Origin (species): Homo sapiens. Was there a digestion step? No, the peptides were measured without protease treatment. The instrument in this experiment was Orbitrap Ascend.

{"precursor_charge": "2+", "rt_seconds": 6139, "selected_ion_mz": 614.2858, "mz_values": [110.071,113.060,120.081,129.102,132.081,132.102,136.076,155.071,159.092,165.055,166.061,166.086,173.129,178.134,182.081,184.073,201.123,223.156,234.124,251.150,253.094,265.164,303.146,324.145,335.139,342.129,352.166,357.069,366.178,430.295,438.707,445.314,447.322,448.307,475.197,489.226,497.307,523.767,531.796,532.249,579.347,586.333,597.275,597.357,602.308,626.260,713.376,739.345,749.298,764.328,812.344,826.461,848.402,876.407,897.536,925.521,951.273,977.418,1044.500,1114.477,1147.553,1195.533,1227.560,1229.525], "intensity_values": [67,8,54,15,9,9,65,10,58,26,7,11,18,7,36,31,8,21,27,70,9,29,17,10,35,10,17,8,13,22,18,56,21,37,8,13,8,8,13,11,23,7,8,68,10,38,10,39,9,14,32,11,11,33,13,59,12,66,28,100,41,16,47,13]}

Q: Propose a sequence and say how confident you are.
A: LHDEMLHWF
Chance of being right: 99%

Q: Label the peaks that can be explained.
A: 110.071 Imm-H; 120.081 Imm-F; 159.092 Imm-W; 166.086 y(1); 223.156 a(2); 251.150 b(2); 352.166 y(2); 366.178 b(3); 438.707 b(7)²⁺; 489.226 y(3); 602.308 y(4); 626.260 b(5); 739.345 b(6); 876.407 b(7); 977.418 y(7); 1114.477 y(8); 1227.560 precursor

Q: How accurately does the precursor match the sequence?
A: Calculation gives m/z 614.2844, hence an error of +2.3 ppm.

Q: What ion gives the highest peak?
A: The peak at m/z 1114.477 is the ion y(8), which here means the last 8 residues (HDEMLHWF), charge 1+.

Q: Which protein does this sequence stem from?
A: Amyloid protein-binding protein 2 (APPBP2, Q92624), residues 152 to 160.